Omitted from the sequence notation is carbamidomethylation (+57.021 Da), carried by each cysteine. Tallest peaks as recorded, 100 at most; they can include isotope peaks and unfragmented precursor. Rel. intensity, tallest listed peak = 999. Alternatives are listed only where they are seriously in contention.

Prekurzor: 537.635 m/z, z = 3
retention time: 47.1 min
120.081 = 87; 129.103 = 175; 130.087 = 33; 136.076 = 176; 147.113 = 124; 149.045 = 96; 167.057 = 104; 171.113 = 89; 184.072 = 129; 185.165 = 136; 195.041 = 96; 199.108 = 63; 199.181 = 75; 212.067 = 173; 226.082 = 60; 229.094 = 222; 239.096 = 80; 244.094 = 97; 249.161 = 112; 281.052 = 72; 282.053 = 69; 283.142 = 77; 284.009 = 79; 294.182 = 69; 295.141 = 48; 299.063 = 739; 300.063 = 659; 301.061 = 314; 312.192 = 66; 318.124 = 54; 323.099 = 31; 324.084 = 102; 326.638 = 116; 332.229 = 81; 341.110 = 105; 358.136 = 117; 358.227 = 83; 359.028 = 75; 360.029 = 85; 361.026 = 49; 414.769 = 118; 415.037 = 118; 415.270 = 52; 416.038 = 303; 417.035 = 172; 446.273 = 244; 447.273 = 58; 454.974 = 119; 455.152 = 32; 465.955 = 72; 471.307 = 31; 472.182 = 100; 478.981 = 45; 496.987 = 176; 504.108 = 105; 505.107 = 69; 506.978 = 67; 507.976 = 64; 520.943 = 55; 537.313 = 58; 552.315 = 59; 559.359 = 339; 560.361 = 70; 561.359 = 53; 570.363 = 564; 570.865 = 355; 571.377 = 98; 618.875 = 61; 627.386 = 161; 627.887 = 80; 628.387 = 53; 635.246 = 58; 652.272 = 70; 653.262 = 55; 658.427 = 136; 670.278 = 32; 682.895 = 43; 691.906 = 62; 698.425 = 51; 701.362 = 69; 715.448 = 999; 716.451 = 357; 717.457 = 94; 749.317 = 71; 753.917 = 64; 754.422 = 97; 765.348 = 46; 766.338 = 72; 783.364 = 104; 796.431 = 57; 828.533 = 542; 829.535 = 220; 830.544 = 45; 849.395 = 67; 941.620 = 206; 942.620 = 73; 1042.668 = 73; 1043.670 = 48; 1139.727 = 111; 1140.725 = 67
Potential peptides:
1. NNENPTLLGVLNGKK: 0.99
Modified residues: none | Formula: C69H119N21O23 | Bonds covered: 12 of 14 | Protein's organism: Homo sapiens | Precursor neutral mass: 1609.883 Da | Stretches of unproven order: G13-K14
Fragment assignments:
y_7: 715.448
y_11²⁺: 570.363
y_8: 828.533
y_7 iso1: 716.451
y_11²⁺ iso1: 570.865
y_5: 559.359
y_4: 446.273
b_2: 229.094
y_8 iso1: 829.535
y_9: 941.620
y_1-H2O: 129.103
b_2-NH3: 212.067
y_12²⁺: 627.386
y_6: 658.427
y_1: 147.113
y_8²⁺: 414.769
b_3: 358.136
y_11: 1139.727
b_3-NH3: 341.110
b_7: 783.364
b_4: 472.182
internal NE: 244.094
y_7 iso2: 717.457
internal LG: 171.113
y_7²⁺: 358.227
y_3: 332.229
y_12²⁺ iso1: 627.887
y_9 iso1: 942.620
y_10: 1042.668
b_7-NH3: 766.338
b_6-H2O: 652.272
y_5 iso1: 560.361
internal PTL-H2O: 294.182
y_11 iso1: 1140.725
internal PTL: 312.192
internal PT: 199.108
y_13²⁺: 691.906
y_12-NH3²⁺: 618.875
internal NE-H2O: 226.082
y_4 iso1: 447.273
b_6-NH3: 653.262
y_5 iso2: 561.359
y_12²⁺ iso2: 628.387
y_8²⁺ iso1: 415.270
y_7-NH3: 698.425
y_10 iso1: 1043.670
b_7-H2O: 765.348
y_8 iso2: 830.544
y_13-H2O²⁺: 682.895
y_1-NH3: 130.087
b_4-NH3: 455.152
b_6: 670.278
y_9²⁺: 471.307

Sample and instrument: The sample analysed here came from Homo sapiens. Proteolysis: trypsin. Frag. method: HCD.